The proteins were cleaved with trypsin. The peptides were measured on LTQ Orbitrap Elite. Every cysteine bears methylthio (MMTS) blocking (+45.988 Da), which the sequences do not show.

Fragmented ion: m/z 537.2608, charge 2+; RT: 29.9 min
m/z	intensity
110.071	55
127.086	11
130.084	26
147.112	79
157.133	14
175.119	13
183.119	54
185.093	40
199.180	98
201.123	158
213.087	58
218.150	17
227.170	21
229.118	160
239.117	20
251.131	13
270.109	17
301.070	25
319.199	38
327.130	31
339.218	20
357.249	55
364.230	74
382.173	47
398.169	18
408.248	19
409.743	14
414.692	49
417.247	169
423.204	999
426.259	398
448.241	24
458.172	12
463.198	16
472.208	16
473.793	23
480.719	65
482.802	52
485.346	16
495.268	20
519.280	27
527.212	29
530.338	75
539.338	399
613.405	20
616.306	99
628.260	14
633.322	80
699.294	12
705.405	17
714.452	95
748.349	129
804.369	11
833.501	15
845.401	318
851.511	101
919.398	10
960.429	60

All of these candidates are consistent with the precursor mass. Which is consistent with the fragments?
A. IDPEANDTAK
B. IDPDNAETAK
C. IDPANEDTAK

Which one? B, IDPDNAETAK.

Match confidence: secure
Annotation: 147.112 -> y1; 218.150 -> y2; 319.199 -> y3; 448.241 -> y4; 519.280 -> y5; 633.322 -> y6; 748.349 -> y7; 845.401 -> y8; 423.204 -> y8^2; 960.429 -> y9; 480.719 -> y9^2; 229.118 -> b2; 130.084 -> y1-17; 414.692 -> y8-17^2; 472.208 -> y9-17^2; 201.123 -> a2; 185.093 -> internal DP-28; 213.087 -> internal DP; 327.130 -> internal PDN; 398.169 -> internal PDNA; 527.212 -> internal PDNAE; 628.260 -> internal PDNAET